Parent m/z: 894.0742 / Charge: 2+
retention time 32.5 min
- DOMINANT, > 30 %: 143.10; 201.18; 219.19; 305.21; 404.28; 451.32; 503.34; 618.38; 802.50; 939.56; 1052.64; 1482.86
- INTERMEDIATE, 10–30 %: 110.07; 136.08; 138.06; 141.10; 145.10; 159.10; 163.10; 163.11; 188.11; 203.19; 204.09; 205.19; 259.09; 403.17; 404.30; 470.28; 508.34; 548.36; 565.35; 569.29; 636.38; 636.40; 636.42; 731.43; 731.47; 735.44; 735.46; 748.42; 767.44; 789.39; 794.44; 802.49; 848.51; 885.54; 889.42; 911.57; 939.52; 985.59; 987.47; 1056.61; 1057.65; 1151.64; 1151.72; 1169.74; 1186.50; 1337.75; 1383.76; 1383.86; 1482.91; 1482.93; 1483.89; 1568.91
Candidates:
#1 (itraq8)-VVDLAHLVANK(itraq8) (prob. 0.99)
Mods: an iTRAQ 8-plex tag on the N-terminus and an iTRAQ 8-plex tag on K11
Formula: C67[13C]14H139N21[15N]2O21
Precursor mass error: +23.1 ppm
Intensity explained: 37%
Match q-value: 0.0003
Observed mass: 1786.134 Da
Explained peaks:
* 305.21 = tag ion
* 404.28 = b1
* 451.32 = y1
* 470.28 = b6 2+
* 503.34 = b2
* 565.35 = y2
* 618.38 = b3
* 636.40 = y3
* 731.47 = b4
* 735.46 = y4
* 802.50 = b5
* 885.54 = precursor-NH3 2+
* 939.56 = b6
* 1052.64 = b7
* 1151.72 = b8
* 1169.74 = y8

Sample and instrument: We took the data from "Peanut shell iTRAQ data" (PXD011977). The sample material stems from Arachis hypogaea. The proteins were cleaved with trypsin. The mass spectrometer used for acquisition was TripleTOF 5600.